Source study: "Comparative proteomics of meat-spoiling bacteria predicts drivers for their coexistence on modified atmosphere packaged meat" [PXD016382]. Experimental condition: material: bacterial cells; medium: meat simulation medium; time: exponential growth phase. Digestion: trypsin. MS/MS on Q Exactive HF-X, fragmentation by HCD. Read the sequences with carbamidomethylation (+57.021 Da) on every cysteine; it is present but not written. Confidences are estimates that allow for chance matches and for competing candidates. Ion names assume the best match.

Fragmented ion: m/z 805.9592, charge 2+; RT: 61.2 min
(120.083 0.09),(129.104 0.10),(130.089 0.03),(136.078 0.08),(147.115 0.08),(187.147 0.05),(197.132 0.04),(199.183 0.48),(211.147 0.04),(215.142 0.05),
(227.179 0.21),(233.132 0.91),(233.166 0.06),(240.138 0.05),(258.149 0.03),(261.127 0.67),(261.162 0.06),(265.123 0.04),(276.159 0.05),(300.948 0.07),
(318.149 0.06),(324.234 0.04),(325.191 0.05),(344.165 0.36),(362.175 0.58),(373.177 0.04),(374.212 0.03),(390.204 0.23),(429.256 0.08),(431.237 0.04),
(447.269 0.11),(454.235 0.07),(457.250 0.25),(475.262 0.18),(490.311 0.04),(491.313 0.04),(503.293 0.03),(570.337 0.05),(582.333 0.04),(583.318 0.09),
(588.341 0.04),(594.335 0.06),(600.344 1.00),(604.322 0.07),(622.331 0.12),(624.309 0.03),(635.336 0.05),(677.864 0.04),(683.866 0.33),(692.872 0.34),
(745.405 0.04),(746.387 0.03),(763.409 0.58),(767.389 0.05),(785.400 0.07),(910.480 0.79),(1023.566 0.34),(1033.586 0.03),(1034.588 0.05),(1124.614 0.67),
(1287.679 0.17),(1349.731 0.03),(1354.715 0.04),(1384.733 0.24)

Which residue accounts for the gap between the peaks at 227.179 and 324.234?
Between the peaks lies a gap of 97.055, matching proline (P), for which the residue mass is 97.053.

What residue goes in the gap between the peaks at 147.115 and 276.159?
Peak-to-peak difference 129.044; matches glutamate (E), residue mass 129.043.

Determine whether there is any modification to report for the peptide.
The answer is no.

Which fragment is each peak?
600.344 (y(5)), 233.132 (internal-PY-CO), 910.480 (y(7)), 1124.614 (y(9)), 261.127 (internal-PY), 362.175 (internal-PYT), 763.409 (y(6)), 199.183 (a(2)), 344.165 (internal-PYT-H2O), 1023.566 (y(8)), 692.872 (y(11)²⁺), 683.866 (y(11)-H2O²⁺), 1384.733 (y(11)), 390.204 (y(3)), 227.179 (b(2)), 475.262 (internal-LPYT), 1287.679 (y(10)), 622.331 (internal-PYTIF), 129.104 (y(1)-H2O), 120.083 (imm. F), 583.318 (y(5)-NH3), 147.115 (y(1)), 136.078 (imm. Y), 785.400 (internal-PYTIFY), 454.235 (internal-PINE), 261.162 (internal-IF), 233.166 (internal-IF-CO), 276.159 (y(2)), 215.142 (internal-TI), 325.191 (internal-PIN), 570.337 (b(5)-H2O), 187.147 (internal-TI-CO), 635.336 (y(10)-H2O²⁺), 373.177 (y(3)-NH3), 265.123 (internal-YT), 745.405 (y(6)-H2O), 582.333 (y(5)-H2O), 211.147 (internal-LP), 197.132 (internal-TI-H2O), 324.234 (b(3)), 258.149 (y(2)-H2O), 374.212 (internal-LPY), 503.293 (y(4)), 746.387 (y(6)-NH3), 130.089 (y(1)-NH3)

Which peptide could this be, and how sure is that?
* LLPYTIFYPINEK | 99%

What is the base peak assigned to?
You are looking at y(5) at m/z 600.344, which corresponds to the last 5 residues (PINEK), charge 1+.